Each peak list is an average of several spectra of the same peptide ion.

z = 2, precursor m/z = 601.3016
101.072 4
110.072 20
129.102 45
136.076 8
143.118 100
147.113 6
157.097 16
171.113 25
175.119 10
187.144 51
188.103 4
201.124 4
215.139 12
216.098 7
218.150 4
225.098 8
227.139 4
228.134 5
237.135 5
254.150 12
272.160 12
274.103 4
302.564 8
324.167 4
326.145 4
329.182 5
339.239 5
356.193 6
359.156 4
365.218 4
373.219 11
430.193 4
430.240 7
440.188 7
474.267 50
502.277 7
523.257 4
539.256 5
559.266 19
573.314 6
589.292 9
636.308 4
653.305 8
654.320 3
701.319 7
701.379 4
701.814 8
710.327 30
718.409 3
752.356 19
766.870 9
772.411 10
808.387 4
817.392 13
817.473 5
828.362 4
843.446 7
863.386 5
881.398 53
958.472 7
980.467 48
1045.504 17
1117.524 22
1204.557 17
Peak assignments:
147.113	y1
218.150	y2
365.218	y3
502.277	y4
573.314	y5
701.379	y6
772.411	y7
843.446	y8
958.472	y9
1045.504	y10
523.257	y10^2
157.097	b1
359.156	b3
430.193	b4
201.124	y2-NH3
129.102	a1
274.103	int. SDA
101.072	Q immonium
110.072	H immonium
Assignment: [+43.0058]-ISDAAQAHFAK (very high, 99%)
Molecular formula: C52H80N16O17
Intensity explained: 21%
From protein: Fe/S biogenesis protein NfuA (nfuA, P63020)
Residues whose order the peaks leave open: none

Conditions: In terms of species, the sample is from Escherichia coli. Fragmented using HCD.